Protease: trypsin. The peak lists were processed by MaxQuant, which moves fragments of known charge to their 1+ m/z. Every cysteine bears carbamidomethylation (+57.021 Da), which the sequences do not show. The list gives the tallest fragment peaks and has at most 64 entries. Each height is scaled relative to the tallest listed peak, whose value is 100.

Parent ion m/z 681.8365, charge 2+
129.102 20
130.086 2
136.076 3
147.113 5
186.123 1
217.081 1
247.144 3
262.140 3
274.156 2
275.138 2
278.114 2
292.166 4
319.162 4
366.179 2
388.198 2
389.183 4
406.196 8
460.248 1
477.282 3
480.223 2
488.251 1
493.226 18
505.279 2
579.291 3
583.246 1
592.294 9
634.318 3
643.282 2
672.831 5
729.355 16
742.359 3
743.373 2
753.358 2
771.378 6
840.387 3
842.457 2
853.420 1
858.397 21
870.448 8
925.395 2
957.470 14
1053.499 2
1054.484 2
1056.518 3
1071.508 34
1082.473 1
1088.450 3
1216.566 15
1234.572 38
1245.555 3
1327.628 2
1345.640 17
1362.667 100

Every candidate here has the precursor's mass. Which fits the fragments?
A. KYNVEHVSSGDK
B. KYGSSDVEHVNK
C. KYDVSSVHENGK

A, i.e. KYNVEHVSSGDK. Compare the matched b and y ions: 16 for A, 5 for B and 5 for C.

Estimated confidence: high
Matched peaks:
| m/z | ion |
|---|---|
| 1362.667 | precursor |
| 1234.572 | y11 |
| 1071.508 | y10 |
| 858.397 | y8 |
| 129.102 | y1-H2O |
| 493.226 | y5 |
| 729.355 | y7 |
| 1216.566 | b11 |
| 592.294 | y6 |
| 870.448 | b7 |
| 406.196 | y4 |
| 771.378 | b6 |
| 672.831 | precursor-H2O(2+) |
| 147.113 | y1 |
| 292.166 | b2 |
| 389.183 | b3-NH3 |
| 319.162 | y3 |
| 477.282 | a4 |
| 840.387 | y8-H2O |
| 136.076 | immonium Y |
| 262.140 | y2 |
| 634.318 | b5 |
| 274.156 | b2-H2O |
| 1054.484 | y10-NH3 |
| 505.279 | b4 |
| 278.114 | int YN |
| 130.086 | y1-NH3 |
| 366.179 | int VEH |
| 480.223 | int NVEH |
| 1053.499 | y10-H2O |
| 388.198 | b3-H2O |
| 842.457 | a7 |
| 275.138 | b2-NH3 |
| 853.420 | b7-NH3 |
| 488.251 | b4-NH3 |